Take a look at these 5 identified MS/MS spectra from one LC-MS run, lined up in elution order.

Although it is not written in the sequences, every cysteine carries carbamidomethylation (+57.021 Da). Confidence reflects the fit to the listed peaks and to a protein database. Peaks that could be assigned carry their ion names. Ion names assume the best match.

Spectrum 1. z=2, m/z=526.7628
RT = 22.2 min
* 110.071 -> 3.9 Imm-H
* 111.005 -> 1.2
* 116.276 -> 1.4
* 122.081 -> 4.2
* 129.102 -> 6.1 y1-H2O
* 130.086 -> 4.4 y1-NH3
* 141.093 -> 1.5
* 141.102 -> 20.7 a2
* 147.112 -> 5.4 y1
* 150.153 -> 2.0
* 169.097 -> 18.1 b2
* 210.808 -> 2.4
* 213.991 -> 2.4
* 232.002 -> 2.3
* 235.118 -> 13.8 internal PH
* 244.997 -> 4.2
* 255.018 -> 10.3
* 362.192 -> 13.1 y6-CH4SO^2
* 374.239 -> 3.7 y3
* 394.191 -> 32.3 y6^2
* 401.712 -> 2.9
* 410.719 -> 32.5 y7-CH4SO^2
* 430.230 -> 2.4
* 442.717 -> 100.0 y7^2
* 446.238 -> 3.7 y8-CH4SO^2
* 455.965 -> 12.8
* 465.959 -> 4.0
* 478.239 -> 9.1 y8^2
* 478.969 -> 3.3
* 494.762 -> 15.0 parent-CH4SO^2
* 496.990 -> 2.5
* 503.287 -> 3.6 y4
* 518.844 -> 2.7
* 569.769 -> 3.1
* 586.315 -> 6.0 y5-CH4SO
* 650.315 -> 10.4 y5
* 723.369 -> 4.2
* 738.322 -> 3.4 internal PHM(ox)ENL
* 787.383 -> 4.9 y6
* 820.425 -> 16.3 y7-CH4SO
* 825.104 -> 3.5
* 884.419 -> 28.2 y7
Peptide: PAPHM(ox)ENLK 0.99
Matched intensity: 83%

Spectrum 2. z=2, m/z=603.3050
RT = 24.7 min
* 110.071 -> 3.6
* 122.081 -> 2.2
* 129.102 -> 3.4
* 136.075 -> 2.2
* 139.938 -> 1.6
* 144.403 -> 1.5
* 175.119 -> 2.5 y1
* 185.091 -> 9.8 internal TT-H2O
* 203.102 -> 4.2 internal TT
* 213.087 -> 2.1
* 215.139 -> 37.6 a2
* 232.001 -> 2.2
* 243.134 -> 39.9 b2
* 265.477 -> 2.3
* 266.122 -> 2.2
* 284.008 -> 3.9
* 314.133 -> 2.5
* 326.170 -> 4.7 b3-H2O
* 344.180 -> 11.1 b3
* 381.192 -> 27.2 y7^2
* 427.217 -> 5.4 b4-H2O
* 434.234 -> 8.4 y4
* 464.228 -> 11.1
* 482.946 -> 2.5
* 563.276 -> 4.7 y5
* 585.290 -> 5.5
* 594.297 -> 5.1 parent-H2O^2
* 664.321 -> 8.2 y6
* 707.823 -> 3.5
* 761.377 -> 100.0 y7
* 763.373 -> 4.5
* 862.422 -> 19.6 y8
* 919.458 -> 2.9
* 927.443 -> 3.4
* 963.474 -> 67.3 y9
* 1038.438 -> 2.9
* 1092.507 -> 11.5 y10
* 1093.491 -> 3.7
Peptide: IETTPTETASR 0.99
Matched intensity: 84%

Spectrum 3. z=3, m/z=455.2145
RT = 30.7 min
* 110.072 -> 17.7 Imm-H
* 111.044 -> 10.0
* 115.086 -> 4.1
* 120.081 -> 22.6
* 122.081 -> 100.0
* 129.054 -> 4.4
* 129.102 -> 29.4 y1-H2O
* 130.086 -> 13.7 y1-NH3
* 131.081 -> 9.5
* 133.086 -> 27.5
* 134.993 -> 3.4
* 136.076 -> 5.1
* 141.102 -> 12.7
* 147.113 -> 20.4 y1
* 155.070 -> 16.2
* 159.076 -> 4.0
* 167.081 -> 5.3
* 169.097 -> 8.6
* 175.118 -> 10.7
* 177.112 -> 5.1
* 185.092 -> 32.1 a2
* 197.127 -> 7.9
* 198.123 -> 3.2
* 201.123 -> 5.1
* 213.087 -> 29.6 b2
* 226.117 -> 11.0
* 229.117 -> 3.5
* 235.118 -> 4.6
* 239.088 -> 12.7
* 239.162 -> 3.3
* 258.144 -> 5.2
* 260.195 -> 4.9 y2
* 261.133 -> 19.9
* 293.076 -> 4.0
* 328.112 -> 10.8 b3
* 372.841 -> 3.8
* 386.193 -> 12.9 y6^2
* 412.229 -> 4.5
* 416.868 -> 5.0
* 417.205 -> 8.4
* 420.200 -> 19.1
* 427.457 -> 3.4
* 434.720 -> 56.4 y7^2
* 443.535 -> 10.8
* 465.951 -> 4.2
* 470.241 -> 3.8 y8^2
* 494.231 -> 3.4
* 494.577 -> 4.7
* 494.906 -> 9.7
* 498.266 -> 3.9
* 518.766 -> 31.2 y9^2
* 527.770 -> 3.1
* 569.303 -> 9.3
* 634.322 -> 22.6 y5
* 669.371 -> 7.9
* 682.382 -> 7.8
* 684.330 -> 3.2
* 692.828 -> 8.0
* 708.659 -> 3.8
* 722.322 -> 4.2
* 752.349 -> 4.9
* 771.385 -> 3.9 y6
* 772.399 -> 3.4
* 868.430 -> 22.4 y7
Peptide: DPDPAPHMENLK 0.99
Matched intensity: 40%

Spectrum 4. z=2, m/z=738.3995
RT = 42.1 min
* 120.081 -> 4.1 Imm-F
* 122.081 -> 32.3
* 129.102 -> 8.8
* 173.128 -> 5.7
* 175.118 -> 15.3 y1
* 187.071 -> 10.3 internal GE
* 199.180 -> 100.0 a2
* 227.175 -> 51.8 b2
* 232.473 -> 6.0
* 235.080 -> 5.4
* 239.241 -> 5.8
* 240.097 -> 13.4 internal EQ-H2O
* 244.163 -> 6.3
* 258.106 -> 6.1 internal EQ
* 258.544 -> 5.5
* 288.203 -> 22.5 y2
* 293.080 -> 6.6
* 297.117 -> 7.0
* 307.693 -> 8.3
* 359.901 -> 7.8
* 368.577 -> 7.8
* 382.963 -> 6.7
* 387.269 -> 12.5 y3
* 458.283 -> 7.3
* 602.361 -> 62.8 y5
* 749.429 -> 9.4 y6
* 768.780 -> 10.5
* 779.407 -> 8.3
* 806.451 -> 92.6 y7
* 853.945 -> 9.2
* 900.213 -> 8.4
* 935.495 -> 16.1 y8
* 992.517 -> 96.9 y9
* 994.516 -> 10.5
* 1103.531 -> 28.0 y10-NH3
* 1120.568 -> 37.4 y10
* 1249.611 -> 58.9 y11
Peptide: LIEQGEGFSQVLR 0.99
Matched intensity: 79%

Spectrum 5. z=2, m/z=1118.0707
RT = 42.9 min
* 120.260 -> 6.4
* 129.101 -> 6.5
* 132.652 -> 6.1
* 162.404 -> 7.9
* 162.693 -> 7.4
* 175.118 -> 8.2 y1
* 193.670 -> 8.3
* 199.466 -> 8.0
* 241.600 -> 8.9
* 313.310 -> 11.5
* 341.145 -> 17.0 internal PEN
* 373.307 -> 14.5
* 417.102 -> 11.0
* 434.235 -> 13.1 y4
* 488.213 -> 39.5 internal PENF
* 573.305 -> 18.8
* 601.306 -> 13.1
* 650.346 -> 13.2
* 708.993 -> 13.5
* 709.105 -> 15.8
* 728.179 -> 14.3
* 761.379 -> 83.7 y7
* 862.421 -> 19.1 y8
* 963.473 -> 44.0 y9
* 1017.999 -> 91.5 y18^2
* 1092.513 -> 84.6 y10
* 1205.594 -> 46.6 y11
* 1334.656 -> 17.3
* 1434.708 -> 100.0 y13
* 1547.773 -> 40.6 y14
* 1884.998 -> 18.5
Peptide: AKPENFITQIETTPTETASR via the M+1 peak 0.90
Matched intensity: 73%

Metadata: Origin (species): Homo sapiens. The method of fragmentation was HCD.